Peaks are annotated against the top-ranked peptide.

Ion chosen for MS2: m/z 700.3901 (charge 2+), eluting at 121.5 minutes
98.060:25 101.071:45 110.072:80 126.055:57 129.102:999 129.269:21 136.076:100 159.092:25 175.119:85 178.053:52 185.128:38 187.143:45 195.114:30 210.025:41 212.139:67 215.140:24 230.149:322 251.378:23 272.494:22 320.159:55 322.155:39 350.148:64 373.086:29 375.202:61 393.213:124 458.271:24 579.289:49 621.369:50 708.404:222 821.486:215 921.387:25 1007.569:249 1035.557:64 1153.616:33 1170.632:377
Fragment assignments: {"y9": 1170.632, "b2": 230.149, "y8": 1007.569, "y6": 708.404, "y7": 821.486, "b3": 393.213, "immonium Y": 136.076, "y1": 175.119, "b2-H2O": 212.139, "internal YW": 350.148, "b3-H2O": 375.202, "y5": 621.369, "b4": 579.289, "internal YW-CO": 322.155, "immonium W": 159.092}
Shortlist: {"TKYWLSGYILR": "confident, 99%"}
Mods: none
Formula: C68H102N16O16
Theoretical neutral mass: 1398.7660 Da
Precursor mass error: -0.2 ppm
Share of listed intensity explained: 54%
Bonds covered: 6 of 10
Measured neutral mass: 1398.766 Da
Order taken from the database: T1-K2, G7-L10

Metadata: The study's record names Leishmania tarentolae and Trypanosoma cruzi cruzi. Cleavage enzyme: trypsin. The spectra were recorded on Q Exactive.